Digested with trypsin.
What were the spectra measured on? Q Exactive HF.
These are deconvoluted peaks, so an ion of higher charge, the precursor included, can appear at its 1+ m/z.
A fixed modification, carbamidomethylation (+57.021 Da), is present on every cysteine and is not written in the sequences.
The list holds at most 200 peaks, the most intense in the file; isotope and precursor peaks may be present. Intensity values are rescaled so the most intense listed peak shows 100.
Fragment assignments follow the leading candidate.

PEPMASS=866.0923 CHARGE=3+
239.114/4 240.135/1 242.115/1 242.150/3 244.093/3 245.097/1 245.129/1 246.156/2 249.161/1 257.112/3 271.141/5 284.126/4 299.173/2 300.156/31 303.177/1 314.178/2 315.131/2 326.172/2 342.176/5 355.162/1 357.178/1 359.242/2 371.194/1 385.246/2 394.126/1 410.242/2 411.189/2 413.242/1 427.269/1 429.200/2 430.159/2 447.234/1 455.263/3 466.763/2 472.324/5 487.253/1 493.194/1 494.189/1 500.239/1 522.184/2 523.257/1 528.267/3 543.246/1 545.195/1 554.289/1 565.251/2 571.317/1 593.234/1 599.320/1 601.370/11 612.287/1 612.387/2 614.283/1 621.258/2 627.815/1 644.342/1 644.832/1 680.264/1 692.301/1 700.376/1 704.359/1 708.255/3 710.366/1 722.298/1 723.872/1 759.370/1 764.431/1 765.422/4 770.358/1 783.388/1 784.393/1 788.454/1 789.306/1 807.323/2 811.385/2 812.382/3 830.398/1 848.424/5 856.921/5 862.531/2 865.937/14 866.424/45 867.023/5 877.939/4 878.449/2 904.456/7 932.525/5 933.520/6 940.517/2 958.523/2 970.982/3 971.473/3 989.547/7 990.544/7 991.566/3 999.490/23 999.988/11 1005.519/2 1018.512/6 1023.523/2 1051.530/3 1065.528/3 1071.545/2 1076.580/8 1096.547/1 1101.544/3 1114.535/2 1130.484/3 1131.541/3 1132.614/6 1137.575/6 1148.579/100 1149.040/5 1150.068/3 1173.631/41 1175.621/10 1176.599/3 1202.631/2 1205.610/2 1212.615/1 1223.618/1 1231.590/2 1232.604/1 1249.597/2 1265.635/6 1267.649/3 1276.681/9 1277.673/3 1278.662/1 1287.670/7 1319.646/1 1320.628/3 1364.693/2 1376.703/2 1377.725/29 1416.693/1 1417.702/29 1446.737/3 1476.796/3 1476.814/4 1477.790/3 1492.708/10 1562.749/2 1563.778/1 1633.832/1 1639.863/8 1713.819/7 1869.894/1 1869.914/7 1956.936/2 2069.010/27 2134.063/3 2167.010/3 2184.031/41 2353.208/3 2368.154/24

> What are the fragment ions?
246.16 y2, 359.24 y3, 472.32 y4, 601.37 y5, 904.46 y8, 1051.53 y9, 1148.58 y10, 1276.68 y11, 1377.73 y12, 1476.80 y13, 1639.86 y14, 877.94 y15++, 1869.91 y16, 970.98 y17++, 999.49 y18++, 2069.01 y19, 2184.03 y20, 2368.15 y22, 300.16 b3, 413.24 b4, 528.27 b5, 2167.01 y20-NH3, 385.25 a4, 244.09 internal DAG, 245.13 internal PF, 315.13 internal DAGA, 357.18 internal LDAG, 371.19 internal ALDA, 394.13 internal DDY, 429.20 internal EALD, 493.19 internal DDYV, 245.10 internal DAG 13C, 878.45 y15++ 13C, 999.99 y18++ 13C, 1277.67 y11 13C, 1477.79 y13 13C

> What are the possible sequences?
1) VEALDAGADDYVTKPFGMDELLAR	99%

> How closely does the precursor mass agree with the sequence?
The computed m/z is 866.0915; the error is therefore +0.9 ppm.